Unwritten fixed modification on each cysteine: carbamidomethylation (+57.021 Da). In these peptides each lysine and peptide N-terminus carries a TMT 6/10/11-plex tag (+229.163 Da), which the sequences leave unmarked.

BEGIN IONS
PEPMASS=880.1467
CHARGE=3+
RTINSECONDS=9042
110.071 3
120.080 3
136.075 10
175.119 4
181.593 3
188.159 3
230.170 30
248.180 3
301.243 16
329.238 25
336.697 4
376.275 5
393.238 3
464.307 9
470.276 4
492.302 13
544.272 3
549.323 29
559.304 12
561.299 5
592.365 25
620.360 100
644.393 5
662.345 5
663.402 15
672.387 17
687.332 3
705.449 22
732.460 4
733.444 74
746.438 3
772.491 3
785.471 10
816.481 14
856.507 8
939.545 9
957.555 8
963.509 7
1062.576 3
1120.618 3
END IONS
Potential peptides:
#1 SQNILATYLSGAQVSTITPTSTR [very strong]
Monoisotopic mass: 2637.4176 Da
Mass error: +0.2 ppm
Bonds covered: 11 of 22
Observed mass: 2637.418 Da
Specificity: one end was not made by the enzyme
Ion assignments: 230.17 intact tag | 672.39 b4 | 559.30 b3 | 136.08 Y immonium | 785.47 b5 | 939.55 b7-18 | 856.51 b6 | 957.56 b7 | 963.51 y9 | 561.30 y5 | 644.39 a4 | 662.35 y6 | 175.12 y1 | 1062.58 y10 | 544.27 y5-17 | 1120.62 b8

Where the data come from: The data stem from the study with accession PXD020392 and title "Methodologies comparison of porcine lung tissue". Organism of origin: Sus scrofa domesticus. Lung proteins extracted by boiling in SDS/NP-40 lysis buffer, BCA and in-gel quantitation, TMT 11-plex labelling, peptide fractionation, Orbitrap LC-MS with MS2, SPS-MS3 or RTS-MS3 acquisition. The sample: material: lung tissue; tmt mix: control and hydrogen sulfide inhalation lung samples; fraction: fraction 4. Proteins were subjected to digestion with trypsin. The peptide ions were fragmented by HCD; the mass spectrometer was Orbitrap Fusion Lumos.